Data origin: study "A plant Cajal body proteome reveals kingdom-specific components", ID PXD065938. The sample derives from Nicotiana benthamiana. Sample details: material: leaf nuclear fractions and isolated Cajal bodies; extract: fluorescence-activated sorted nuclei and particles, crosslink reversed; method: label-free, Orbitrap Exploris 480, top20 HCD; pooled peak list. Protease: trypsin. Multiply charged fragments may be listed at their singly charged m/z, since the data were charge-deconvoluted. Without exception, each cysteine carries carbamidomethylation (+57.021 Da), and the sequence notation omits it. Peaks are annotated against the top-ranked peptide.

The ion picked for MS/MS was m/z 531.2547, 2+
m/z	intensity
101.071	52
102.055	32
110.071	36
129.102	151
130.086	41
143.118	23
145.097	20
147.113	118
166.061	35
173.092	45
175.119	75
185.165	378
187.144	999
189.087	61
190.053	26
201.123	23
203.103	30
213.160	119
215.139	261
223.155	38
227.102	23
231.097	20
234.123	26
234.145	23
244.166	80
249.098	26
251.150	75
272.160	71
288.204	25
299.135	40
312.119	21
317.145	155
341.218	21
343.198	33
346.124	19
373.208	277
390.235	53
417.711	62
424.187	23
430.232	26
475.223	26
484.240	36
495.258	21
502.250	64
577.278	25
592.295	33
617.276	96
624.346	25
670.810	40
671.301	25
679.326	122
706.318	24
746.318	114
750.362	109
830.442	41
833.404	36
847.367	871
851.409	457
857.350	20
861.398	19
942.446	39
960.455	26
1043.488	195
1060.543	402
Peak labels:
- y1 +K, 147.113
- y3 +PE, 373.208
- y4 +E, 502.250
- y5 +D, 617.276
- y6 +E, 746.318
- y7 +T, 847.367
- y7++, 424.187
- y8 +L, 960.455
- b2 +TL, 215.139
- y1-H2O, 129.102
- y1-NH3, 130.086
- y4-H2O, 484.240
- y8-H2O, 942.446
- a2, 187.144
- internal-TE-CO, 203.103
- internal-EP, 227.102
- internal-TE, 231.097
- internal-TED, 346.124
- immonium E, 102.055
Ranking:
1) TLTEDEPEK, probability 99%
Monoisotopic mass: 1060.4924 Da | Mass error: +2.3 ppm | Explained intensity: 50% | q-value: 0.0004 | Observed mass: 1060.495 Da | Stretches of unproven order: P7-E8